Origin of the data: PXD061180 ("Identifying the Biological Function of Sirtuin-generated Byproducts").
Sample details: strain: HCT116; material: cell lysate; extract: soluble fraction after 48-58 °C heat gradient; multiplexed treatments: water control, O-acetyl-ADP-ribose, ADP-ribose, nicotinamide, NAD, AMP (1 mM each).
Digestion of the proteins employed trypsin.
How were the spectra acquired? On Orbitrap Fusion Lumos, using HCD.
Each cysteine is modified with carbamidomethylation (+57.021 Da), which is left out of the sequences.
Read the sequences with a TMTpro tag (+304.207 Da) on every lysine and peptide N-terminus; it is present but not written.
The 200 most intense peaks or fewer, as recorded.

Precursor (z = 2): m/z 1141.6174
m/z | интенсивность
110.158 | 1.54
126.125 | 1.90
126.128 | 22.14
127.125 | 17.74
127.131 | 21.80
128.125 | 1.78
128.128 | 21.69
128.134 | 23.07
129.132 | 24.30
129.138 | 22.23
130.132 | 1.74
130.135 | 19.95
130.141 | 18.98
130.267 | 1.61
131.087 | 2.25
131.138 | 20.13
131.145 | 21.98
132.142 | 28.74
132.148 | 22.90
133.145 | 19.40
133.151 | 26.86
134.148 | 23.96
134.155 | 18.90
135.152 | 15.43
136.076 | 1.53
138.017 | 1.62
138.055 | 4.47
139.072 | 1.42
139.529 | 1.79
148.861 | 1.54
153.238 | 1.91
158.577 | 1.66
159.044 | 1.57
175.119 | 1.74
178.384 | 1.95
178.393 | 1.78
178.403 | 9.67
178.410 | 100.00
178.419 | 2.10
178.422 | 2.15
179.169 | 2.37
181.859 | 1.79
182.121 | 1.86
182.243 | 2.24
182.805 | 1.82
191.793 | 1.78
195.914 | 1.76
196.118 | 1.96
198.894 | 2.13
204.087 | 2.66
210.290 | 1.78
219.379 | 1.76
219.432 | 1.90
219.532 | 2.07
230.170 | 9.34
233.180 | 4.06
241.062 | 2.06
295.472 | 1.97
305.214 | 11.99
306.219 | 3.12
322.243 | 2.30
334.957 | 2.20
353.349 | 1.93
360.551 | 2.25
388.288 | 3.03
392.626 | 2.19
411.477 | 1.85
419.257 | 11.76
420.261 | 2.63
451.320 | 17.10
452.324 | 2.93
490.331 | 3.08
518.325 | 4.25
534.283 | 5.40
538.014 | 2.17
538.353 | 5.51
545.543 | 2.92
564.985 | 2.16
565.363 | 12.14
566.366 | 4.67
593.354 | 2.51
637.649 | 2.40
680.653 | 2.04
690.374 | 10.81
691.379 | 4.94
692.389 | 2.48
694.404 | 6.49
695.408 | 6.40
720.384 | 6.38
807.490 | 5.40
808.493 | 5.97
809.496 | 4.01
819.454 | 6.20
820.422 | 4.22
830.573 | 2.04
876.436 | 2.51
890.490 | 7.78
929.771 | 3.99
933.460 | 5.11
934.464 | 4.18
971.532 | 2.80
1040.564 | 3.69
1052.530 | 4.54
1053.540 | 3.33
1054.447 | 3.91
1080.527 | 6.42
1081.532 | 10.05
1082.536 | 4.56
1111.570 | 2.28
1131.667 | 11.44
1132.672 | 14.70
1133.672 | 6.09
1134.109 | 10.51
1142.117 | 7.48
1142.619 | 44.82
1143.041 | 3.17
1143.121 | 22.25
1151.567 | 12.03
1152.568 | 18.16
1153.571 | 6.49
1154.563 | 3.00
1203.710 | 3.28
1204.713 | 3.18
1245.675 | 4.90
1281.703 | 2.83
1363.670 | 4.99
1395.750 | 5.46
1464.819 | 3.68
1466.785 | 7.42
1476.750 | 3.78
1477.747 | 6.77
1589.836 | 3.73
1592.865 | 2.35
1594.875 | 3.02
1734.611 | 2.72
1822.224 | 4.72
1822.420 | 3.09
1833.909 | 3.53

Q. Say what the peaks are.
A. 451.320 = y1; 565.363 = y2; 694.404 = y3; 807.490 = y4; 1131.667 = y7; 1592.865 = y12; 419.257 = b1; 518.325 = b2; 690.374 = b4; 876.436 = b6; 933.460 = b7; 1080.527 = b8; 1151.567 = b9; 490.331 = a2; 1052.530 = a8; 305.214 = intact tag; 126.125 = tag reporter; 126.128 = tag reporter; 127.125 = tag reporter; 127.131 = tag reporter; 128.125 = tag reporter; 128.128 = tag reporter; 128.134 = tag reporter; 129.132 = tag reporter; 129.138 = tag reporter; 130.132 = tag reporter; 130.135 = tag reporter; 130.141 = tag reporter; 131.138 = tag reporter; 131.145 = tag reporter; 132.142 = tag reporter; 132.148 = tag reporter; 133.145 = tag reporter; 133.151 = tag reporter; 134.148 = tag reporter; 134.155 = tag reporter; 135.152 = tag reporter; 306.219 = intact tag 13C; 420.261 = b1 13C; 452.324 = y1 13C; 566.366 = y2 13C; 691.379 = b4 13C; 934.464 = b7 13C; 1053.540 = a8 13C; 1132.672 = y7 13C; 1133.672 = y7 13C2

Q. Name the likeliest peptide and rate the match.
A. NVGDEGGFAPNILENK
ID confidence: firm, 99%

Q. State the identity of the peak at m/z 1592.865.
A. m/z 1592.865 is identified as y12, representing the last 12 residues (EGGFAPNILENK), charge 1+.

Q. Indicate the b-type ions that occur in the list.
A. b1, b2, b4, b6, b7, b8 and b9.

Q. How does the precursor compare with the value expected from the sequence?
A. The mass error is +0.1 ppm, as the calculated m/z is 1141.6173.